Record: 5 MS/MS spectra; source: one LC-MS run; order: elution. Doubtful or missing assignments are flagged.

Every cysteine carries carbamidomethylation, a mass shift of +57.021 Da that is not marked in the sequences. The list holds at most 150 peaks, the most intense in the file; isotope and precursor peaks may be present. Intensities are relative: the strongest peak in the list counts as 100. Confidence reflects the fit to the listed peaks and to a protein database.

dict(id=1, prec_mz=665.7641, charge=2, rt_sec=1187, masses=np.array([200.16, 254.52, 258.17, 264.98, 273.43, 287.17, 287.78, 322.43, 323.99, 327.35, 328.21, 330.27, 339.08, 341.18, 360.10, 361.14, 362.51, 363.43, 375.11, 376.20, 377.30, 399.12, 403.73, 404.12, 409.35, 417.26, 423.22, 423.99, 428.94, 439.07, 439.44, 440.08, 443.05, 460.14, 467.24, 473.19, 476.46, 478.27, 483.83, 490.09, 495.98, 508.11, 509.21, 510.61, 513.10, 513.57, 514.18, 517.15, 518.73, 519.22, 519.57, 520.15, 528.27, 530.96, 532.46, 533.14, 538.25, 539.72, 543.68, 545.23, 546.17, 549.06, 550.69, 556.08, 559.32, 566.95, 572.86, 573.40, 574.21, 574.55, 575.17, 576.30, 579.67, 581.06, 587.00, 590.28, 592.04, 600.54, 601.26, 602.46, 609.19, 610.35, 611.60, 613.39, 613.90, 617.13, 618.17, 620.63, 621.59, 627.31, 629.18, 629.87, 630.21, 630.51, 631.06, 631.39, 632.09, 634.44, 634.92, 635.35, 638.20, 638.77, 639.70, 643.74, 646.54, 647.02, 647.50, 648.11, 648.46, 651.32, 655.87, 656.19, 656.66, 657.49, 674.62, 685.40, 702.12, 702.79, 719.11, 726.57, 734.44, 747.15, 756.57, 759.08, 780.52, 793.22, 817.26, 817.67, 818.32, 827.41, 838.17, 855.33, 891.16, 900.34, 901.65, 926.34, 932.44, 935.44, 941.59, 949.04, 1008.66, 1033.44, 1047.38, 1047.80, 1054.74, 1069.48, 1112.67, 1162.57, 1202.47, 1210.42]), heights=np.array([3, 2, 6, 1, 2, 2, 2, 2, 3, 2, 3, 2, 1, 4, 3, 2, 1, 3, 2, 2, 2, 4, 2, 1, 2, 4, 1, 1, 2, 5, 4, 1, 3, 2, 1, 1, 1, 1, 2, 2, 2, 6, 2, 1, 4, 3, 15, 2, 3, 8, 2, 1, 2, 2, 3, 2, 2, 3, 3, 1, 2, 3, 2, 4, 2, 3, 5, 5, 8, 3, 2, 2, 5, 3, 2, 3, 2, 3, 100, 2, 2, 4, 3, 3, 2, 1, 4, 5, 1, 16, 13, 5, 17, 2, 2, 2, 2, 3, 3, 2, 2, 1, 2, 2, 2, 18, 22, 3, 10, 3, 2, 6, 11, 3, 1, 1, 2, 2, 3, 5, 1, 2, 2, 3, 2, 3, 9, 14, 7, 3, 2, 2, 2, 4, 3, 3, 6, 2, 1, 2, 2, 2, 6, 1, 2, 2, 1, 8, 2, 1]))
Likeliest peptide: APDDDPDEEEAK
Est. probability: 90%
Elemental formula: C53H79N13O27; Calculated mass: 1329.5208 Da; Intensity explained: 14%; Bonds covered: 6 of 11; Protein match: AAA+ ATPase domain-containing protein (AB1Y20_010196, A0AB34K2Y4)
Peak annotations: 817.67 -> y7 | 932.44 -> y8 | 1047.38 -> y9 | 1162.57 -> y10 | 630.21 -> y11++ | 399.12 -> b4 | 514.18 -> b5 | 855.33 -> b8 | 200.16 -> y2-H2O | 656.66 -> parent-H2O++

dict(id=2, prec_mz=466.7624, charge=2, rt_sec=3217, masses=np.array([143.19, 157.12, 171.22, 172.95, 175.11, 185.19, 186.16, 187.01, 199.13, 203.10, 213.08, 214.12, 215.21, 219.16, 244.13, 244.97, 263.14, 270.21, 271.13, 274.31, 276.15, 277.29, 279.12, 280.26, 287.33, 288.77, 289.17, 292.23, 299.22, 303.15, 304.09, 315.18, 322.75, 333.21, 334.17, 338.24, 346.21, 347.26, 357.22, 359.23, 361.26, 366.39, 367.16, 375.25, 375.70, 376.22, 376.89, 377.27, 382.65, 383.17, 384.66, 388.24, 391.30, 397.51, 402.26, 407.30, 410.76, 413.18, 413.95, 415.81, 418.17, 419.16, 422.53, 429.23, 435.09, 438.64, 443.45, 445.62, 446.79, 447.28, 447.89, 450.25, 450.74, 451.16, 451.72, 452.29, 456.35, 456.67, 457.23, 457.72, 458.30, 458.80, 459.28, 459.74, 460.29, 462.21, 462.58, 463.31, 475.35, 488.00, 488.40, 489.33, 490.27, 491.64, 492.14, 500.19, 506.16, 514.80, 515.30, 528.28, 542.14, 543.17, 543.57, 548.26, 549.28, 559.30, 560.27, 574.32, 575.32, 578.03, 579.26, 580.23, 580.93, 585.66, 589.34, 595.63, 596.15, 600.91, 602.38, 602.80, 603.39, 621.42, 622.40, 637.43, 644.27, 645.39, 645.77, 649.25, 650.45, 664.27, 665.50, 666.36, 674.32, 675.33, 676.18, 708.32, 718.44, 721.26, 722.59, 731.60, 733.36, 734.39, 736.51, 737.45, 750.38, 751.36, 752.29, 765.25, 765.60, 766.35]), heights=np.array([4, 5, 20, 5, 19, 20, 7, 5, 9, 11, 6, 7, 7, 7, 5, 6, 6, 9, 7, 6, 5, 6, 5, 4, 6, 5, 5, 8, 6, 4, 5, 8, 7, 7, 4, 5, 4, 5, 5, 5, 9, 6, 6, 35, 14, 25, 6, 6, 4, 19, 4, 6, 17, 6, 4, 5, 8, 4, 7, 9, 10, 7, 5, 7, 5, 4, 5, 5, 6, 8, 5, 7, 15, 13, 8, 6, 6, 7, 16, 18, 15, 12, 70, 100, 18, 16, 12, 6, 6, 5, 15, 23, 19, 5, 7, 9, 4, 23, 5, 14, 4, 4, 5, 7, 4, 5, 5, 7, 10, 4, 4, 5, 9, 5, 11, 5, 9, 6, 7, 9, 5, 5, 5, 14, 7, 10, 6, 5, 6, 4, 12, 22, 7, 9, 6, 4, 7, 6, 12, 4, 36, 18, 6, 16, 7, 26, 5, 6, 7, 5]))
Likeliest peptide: no reliable match

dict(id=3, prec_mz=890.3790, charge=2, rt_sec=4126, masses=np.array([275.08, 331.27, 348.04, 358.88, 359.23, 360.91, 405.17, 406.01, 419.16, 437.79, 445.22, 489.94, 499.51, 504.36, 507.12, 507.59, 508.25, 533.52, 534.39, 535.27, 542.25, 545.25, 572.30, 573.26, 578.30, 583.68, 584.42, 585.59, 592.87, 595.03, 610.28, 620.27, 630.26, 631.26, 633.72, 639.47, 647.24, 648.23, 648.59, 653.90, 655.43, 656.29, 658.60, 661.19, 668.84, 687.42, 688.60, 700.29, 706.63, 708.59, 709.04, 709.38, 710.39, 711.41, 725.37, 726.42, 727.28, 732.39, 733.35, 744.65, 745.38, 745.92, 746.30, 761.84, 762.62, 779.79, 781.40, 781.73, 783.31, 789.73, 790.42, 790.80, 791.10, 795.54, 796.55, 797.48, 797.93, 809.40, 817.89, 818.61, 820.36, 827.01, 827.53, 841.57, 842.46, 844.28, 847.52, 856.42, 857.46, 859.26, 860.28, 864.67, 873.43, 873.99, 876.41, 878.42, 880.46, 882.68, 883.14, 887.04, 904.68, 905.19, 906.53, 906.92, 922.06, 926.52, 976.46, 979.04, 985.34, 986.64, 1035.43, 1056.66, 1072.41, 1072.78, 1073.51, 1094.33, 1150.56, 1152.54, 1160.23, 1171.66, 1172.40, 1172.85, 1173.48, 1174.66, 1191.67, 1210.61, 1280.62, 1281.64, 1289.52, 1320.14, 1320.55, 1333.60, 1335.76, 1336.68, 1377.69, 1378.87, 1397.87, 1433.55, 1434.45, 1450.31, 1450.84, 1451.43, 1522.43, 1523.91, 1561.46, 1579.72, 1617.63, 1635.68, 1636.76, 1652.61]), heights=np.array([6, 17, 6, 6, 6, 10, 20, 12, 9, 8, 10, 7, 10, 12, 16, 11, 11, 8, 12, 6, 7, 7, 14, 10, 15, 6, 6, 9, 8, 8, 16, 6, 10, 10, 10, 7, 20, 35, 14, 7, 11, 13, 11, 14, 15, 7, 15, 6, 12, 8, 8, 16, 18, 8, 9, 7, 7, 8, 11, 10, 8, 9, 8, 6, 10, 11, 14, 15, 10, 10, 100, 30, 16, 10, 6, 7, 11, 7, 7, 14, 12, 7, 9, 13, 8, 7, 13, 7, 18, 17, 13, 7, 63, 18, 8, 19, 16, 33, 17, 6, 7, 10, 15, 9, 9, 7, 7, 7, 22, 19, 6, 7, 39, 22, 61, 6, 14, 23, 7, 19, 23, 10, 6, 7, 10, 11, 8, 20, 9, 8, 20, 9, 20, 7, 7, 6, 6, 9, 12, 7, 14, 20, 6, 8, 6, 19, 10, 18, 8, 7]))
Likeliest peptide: not identified

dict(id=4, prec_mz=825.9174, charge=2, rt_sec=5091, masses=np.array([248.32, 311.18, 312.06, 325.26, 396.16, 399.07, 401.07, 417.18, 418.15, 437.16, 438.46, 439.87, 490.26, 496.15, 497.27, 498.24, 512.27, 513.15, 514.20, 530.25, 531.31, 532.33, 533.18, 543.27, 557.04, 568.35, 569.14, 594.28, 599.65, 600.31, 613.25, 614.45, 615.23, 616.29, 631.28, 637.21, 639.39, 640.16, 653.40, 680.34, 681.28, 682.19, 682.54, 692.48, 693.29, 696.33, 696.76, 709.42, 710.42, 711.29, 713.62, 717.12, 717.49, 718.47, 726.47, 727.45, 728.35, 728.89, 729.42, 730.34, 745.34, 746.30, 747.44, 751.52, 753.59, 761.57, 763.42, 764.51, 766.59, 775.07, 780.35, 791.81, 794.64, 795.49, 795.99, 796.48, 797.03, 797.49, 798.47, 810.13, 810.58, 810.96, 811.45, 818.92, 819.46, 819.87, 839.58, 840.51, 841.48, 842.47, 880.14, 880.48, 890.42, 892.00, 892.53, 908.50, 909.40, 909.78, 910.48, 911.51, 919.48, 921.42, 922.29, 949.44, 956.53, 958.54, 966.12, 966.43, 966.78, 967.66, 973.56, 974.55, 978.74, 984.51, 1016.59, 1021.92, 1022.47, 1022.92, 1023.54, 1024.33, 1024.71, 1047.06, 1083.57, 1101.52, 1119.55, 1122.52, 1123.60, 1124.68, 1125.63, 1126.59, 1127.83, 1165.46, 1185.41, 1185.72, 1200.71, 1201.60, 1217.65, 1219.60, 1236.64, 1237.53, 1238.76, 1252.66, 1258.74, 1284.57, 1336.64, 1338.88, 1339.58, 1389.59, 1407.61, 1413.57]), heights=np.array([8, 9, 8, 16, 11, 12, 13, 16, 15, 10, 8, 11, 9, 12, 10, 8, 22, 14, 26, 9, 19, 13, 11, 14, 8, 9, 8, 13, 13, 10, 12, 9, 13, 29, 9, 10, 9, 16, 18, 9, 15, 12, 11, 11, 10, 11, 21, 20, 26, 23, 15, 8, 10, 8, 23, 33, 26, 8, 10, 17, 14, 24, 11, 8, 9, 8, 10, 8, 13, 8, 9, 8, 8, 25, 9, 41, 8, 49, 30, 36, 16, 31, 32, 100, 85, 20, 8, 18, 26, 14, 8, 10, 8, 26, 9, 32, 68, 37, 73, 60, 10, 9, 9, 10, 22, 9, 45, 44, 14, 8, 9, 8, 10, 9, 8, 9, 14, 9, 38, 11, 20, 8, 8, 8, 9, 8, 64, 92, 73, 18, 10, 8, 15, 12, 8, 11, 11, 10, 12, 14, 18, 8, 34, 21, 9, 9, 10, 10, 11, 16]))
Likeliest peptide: VM[Oxidation]GNDPPKTTKPGHR
Est. probability: 40%
Alternatives: something else (confidence 60%)
Peak annotations: 594.28 -> y5 | 796.48 -> y7 | 727.45 -> b7 | 956.53 -> b9 | 1185.72 -> b11 | 1339.58 -> b13 | 401.07 -> b4-NH3 | 613.25 -> b6-NH3

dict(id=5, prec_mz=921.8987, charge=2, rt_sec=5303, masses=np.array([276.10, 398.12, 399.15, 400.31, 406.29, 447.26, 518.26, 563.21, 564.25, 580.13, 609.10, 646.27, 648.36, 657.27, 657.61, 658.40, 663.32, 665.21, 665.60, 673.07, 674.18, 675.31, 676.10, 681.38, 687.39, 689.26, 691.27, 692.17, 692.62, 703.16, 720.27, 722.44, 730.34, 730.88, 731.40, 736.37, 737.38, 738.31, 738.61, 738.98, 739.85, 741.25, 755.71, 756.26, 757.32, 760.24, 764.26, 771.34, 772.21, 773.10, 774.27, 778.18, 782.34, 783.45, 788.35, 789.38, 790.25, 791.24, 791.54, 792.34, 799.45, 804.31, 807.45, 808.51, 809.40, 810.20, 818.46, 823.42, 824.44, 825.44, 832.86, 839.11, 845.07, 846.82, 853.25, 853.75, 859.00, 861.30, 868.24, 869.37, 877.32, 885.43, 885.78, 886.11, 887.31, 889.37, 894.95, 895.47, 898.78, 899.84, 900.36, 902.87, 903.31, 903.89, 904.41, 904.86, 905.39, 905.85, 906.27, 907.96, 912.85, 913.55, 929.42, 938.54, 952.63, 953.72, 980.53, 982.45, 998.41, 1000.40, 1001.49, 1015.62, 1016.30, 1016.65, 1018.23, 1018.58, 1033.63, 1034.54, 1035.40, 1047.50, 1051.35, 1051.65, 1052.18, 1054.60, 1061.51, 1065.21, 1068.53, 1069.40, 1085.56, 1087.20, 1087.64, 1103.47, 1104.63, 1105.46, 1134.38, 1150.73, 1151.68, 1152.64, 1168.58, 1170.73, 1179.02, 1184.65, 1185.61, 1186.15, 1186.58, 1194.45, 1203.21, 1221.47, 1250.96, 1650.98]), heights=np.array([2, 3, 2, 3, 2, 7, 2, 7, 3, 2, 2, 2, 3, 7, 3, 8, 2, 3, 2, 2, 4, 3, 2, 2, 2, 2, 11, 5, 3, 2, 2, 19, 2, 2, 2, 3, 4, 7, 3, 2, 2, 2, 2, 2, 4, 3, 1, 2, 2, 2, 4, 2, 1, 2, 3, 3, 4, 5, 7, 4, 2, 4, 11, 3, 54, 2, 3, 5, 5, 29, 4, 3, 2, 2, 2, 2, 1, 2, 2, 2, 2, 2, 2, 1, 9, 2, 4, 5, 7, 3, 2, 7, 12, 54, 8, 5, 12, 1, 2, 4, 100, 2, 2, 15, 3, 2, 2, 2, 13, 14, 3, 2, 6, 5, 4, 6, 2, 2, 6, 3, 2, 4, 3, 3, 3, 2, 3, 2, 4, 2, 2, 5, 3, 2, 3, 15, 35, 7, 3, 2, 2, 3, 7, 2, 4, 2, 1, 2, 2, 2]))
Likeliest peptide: no confident match

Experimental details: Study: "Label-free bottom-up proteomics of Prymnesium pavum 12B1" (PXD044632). The sample material stems from Prymnesium parvum. Protease for the digest: trypsin. Instrument used: Orbitrap Fusion. Fragmentation used: CID. Fragment tolerance: 0.5 m/z.